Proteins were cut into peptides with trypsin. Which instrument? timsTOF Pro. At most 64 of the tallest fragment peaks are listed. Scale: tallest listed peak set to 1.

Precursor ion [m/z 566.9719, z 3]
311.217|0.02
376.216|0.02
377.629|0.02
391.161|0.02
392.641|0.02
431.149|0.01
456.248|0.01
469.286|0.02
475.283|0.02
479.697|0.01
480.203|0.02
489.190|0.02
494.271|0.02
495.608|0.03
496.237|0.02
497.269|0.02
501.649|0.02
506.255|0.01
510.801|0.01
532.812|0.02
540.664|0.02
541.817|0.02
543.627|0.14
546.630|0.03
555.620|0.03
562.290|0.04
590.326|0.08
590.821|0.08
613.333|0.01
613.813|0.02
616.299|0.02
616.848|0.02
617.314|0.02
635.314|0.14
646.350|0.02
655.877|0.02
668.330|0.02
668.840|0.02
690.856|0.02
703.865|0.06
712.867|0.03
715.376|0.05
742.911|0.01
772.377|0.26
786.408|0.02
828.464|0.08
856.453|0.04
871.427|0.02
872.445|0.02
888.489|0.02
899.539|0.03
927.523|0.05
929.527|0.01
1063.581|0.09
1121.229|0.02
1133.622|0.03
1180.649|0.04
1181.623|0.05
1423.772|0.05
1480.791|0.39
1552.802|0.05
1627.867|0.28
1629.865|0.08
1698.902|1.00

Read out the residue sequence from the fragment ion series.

With a charge of 3+, the precursor at m/z 566.9719 amounts to 1697.894 Da as a neutral molecule.

For the y series, read from the C-terminus and start from water plus a proton (19.018):
y(n) 376.216: +357.198 = an open gap
y(n) 475.283: +99.067 = V
y(n) 635.314: +160.031 = C(+57.02)
y(n) 772.377: +137.063 = H
y(n) 1180.649: +408.272 = an open gap
y(n) 1423.772: +243.123 = a gap, perhaps D + K, or R + S
y(n) 1480.791: +57.019 = G
y(n) 1627.867: +147.076 = F
From the final y ion to the whole peptide (MH+): 71.03 = A

The b ions, taken from the N-terminus, build up from a proton (1.007):
b(n) 391.161: +390.154 = an open gap
b(n) 616.299: +225.138 = a gap, perhaps K + P
b(n) 715.376: +99.077 = V
b(n) 828.464: +113.088 = L/I
b(n) 927.523: +99.059 = V
b(n) 1552.802: +625.279 = an open gap
Subtracting water and the last b ion from MH+: 128.09 = K

From b 391.161, y 1423.772 and the neutral mass: 115.02 = D
From b 391.161, y 1180.649 and the neutral mass: 128.10 = K
From b 616.299, y 1180.649 and the neutral mass: 97.04 = P
From b 1552.802, y 376.216 and the neutral mass: 229.11 = a gap, perhaps Q + T

Partial sequence: AFGDKPVLVHC[Carbamidomethyl]V{229.11}K. Any L could be I.

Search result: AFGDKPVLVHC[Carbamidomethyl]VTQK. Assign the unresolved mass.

- TQ: calculated 229.106, observed 229.11
Total: 1697.892 Da calculated, 1697.894 Da from the precursor.

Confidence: confident, 99%
Identified fragments:
mz,ion
376.216,y(3)
475.283,y(4)
635.314,y(5)
772.377,y(6)
1180.649,y(10)
590.821,y(10)(2+)
1423.772,y(12)
1480.791,y(13)
494.271,y(13)(3+)
1627.867,y(14)
391.161,b(4)
616.299,b(6)
715.376,b(7)
828.464,b(8)
927.523,b(9)
712.867,b(13)(2+)
1552.802,b(14)
617.314,y(5)-18
703.865,b(13)-18(2+)
899.539,a(9)
1698.902,prec